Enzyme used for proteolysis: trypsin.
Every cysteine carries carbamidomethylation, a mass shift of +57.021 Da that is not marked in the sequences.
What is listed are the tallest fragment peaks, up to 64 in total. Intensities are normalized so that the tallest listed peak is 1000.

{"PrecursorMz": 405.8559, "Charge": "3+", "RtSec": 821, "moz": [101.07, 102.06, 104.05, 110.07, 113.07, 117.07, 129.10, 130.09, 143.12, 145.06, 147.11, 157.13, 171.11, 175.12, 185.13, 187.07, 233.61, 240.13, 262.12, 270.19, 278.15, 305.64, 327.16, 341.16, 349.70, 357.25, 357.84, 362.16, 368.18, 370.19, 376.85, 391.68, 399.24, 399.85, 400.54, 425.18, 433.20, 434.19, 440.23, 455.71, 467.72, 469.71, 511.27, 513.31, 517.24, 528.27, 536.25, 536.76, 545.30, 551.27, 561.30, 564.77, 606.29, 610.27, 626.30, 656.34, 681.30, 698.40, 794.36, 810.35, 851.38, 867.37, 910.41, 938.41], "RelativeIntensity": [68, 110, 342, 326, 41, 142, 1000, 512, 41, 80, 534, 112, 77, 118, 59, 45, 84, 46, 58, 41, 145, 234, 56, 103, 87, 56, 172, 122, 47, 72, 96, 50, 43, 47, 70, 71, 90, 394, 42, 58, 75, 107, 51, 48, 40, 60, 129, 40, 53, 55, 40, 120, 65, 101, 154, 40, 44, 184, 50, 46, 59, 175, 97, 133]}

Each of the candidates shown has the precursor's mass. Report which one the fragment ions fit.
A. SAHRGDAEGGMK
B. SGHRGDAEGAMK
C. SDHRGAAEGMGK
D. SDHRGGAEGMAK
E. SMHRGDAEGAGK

Answer: B (SGHRGDAEGAMK).

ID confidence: almost certain
Identified fragments: 102.06 imm(E), 104.05 imm(M), 110.07 imm(H), 117.07 a2+, 129.10 y1-H2O+, 130.09 y1-NH3+, 145.06 b2+, 147.11 y1+, 187.07 int DA, 278.15 y2+, 305.64 b6++, 341.16 b7++, 357.84 y10+++, 376.85 y11+++, 399.85 prec-H2O+++, 425.18 b9-H2O++, 434.19 b9++, 467.72 y9++, 469.71 b10++, 536.25 y10++, 564.77 y11++, 606.29 y6+, 610.27 b6+, 681.30 b7+, 810.35 b8+, 867.37 b9+, 910.41 a10+, 938.41 b10+